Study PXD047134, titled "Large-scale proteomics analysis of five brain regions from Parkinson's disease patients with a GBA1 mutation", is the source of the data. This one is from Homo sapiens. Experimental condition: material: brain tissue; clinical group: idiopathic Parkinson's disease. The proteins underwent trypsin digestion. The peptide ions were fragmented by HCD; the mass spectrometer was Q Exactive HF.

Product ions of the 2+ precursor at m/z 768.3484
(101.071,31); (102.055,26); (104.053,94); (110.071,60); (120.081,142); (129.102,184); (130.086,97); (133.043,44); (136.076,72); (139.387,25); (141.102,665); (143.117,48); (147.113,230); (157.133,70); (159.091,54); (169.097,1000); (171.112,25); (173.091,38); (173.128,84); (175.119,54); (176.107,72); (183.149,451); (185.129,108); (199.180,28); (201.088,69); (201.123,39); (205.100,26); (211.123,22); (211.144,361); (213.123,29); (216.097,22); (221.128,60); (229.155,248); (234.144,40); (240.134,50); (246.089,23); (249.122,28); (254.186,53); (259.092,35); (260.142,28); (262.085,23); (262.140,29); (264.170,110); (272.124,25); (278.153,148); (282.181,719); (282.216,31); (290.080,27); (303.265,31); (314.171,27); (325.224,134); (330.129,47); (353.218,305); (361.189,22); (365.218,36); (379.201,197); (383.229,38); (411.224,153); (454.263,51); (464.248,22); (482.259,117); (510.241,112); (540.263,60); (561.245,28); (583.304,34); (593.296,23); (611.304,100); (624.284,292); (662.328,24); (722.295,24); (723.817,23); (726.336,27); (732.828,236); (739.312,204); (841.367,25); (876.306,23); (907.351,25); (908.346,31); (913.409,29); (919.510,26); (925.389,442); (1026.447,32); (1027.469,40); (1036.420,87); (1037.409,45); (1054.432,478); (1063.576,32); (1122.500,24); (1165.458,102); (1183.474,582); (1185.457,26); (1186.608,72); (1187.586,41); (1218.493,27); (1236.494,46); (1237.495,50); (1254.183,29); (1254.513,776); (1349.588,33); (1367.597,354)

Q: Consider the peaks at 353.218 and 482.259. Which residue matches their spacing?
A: gap=129.041; residue=glutamate (E); residue mass=129.043

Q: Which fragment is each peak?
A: 147.113 is y1, 278.153 is y2, 379.201 is y3, 510.241 is y4, 624.284 is y5, 739.312 is y6, 925.389 is y7, 1054.432 is y8, 1183.474 is y9, 1254.513 is y10, 1367.597 is y11, 732.828 is y12++, 169.097 is b2, 282.181 is b3, 353.218 is b4, 482.259 is b5, 611.304 is b6, 1026.447 is b9, 129.102 is y1-H2O, 130.086 is y1-NH3, 260.142 is y2-H2O, 361.189 is y3-H2O, 1036.420 is y8-H2O, 1037.409 is y8-NH3, 1165.458 is y9-H2O, 1236.494 is y10-H2O, 1237.495 is y10-NH3, 1349.588 is y11-H2O, 723.817 is y12-H2O++, 264.170 is b3-H2O, 464.248 is b5-H2O, 593.296 is b6-H2O, 141.102 is a2, 254.186 is a3, 325.224 is a4, 454.263 is a5, 583.304 is a6, 157.133 is internal-LA-CO, 173.091 is internal-AE-CO, 183.149 is internal-PL-CO, 185.129 is internal-LA, 201.088 is internal-AE, 211.144 is internal-PL, 246.089 is internal-NM, 259.092 is internal-EE, 314.171 is internal-LAE, 330.129 is internal-AEE, 411.224 is internal-PLAE, 540.263 is internal-PLAEE, 102.055 is E immonium, 104.053 is M immonium, 159.091 is W immonium

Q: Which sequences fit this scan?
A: APLAEEWDNMTMK
Probability: 0.99

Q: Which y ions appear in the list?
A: y1, y2, y3, y4, y5, y6, y7, y8, y9, y10, y11 and y12.